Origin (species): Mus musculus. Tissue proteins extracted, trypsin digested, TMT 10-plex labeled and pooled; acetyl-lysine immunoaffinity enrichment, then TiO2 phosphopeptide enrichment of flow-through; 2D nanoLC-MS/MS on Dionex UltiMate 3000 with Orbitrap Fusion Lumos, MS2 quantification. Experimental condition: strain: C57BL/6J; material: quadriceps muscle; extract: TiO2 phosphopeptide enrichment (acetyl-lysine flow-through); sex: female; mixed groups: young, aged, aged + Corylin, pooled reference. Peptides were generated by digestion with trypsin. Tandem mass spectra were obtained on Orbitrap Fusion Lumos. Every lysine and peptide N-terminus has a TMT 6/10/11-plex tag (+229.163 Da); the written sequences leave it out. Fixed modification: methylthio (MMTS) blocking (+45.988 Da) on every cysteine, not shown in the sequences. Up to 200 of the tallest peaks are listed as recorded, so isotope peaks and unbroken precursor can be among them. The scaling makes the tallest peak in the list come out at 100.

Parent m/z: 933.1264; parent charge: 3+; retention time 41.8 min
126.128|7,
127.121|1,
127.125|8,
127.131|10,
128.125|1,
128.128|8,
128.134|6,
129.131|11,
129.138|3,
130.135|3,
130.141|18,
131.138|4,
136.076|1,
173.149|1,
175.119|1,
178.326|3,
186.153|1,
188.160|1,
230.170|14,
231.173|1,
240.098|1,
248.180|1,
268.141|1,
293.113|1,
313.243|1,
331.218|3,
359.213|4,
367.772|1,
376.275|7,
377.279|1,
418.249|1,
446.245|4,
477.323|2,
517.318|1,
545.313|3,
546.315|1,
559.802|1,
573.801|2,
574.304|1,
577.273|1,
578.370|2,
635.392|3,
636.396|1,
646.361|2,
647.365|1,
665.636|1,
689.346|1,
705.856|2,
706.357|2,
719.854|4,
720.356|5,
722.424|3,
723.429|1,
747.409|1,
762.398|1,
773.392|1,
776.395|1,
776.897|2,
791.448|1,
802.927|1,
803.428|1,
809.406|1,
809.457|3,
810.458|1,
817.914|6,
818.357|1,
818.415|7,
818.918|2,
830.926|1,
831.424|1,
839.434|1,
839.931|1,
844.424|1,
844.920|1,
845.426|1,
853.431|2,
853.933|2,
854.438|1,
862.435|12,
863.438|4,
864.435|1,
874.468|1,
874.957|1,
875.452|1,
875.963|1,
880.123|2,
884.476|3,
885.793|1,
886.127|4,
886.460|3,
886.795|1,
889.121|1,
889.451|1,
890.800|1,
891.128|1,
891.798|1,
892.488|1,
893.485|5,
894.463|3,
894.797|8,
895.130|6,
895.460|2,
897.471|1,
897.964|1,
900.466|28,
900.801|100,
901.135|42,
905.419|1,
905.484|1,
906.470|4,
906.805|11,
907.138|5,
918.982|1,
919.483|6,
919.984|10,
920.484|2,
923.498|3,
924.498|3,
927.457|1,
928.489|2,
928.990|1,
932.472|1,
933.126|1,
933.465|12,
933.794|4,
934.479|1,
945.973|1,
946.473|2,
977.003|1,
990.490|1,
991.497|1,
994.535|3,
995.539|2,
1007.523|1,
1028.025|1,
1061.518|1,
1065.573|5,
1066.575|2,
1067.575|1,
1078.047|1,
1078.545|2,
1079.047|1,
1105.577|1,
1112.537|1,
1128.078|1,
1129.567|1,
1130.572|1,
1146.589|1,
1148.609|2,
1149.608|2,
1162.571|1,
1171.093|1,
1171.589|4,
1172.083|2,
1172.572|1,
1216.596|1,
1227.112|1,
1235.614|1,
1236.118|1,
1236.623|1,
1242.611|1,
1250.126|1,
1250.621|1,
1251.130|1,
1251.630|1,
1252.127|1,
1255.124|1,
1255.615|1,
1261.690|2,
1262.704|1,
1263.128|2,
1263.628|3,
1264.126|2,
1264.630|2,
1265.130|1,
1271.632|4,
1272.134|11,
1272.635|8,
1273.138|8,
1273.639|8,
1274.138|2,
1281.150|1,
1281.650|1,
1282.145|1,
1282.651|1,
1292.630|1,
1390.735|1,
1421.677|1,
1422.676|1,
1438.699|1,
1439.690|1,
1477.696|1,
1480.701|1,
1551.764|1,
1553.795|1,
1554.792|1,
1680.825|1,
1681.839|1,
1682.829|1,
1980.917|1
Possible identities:
1. ESVTTDAGRYEIT[+79.9663]AANSSGTTK, probability 0.99
Mods: phosphorylation on T13; Theoretical neutral mass: 2796.3584 Da; Share of listed intensity explained: 47%; Backbone bonds with an ion: 19 of 21; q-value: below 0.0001; Protein match: Titin (Ttn, A2ASS6); Position in protein: 28327-28348; Taxon: Mus musculus; Measured neutral mass: 2796.357 Da; Order taken from the database: A7-G8, Y10-E11
Fragment annotation:
ion	m/z
y1	376.275
y2	477.323
y3	578.370
y4	635.392
y5	722.424
y6	809.457
y7	923.498
y8	994.535
y9	1065.573
b1	359.213
b2	446.245
b3	545.313
b4	646.361
b5	747.409
b6	862.435
b8	990.490
b9	1146.589
b9 2+	573.801
b11	1438.699
b11 2+	719.854
b12 2+	776.395
y6-H2O	791.448
y7-H2O	905.484
y7-NH3	906.470
y10-H3PO4	1148.609
y11-H3PO4	1261.690
y12-H3PO4	1390.735
y13-H3PO4	1553.795
y16-H3PO4 2+	919.483
y17-H3PO4 2+	977.003
y19-H3PO4 2+	1078.047
y21-H3PO4 2+	1171.093
b6-H2O	844.424
b9-NH3	1129.567
b10-NH3	1292.630
b11-NH3	1421.677
b13-H3PO4 2+	817.914
b14-H3PO4 2+	853.431
b16-H3PO4 2+	945.973
b19-H3PO4 2+	1061.518
b21-H3PO4 2+	1162.571
a1	331.218
a2	418.249
a3	517.318
p-H3PO4 3+	900.466
p-NH3 3+	927.457
p 3+	933.126
imm Y	136.076
tag ion	230.170
reporter	126.128
reporter	127.121
reporter	127.125
reporter	127.131
reporter	128.125
reporter	128.128
reporter	128.134
reporter	129.131
reporter	129.138
reporter	130.135
reporter	130.141
reporter	131.138
tag ion isotope	231.173
y1 isotope	377.279
b3 isotope	546.315
b9 2+ isotope	574.304
y4 isotope	636.396
b4 isotope	647.365
b11 2+ isotope	720.356
y5 isotope	723.429
b12 2+ isotope	776.897
y6 isotope	810.458
b13-H3PO4 2+ isotope	818.415
b13-H3PO4 2+ 2nd isotope	818.918
b6-H2O isotope	845.426
b14-H3PO4 2+ isotope	853.933
b14-H3PO4 2+ 2nd isotope	854.438
b6 isotope	863.438
b6 2nd isotope	864.435
y16-H3PO4 2+ isotope	919.984
y16-H3PO4 2+ 2nd isotope	920.484
y7 isotope	924.498
b16-H3PO4 2+ isotope	946.473
b8 isotope	991.497
y8 isotope	995.539
y9 isotope	1066.575
y9 2nd isotope	1067.575
y19-H3PO4 2+ isotope	1078.545
y19-H3PO4 2+ 2nd isotope	1079.047
b9-NH3 isotope	1130.572
y10-H3PO4 isotope	1149.608
y11-H3PO4 isotope	1262.704
b11-NH3 isotope	1422.676
b11 isotope	1439.690
y13-H3PO4 isotope	1554.792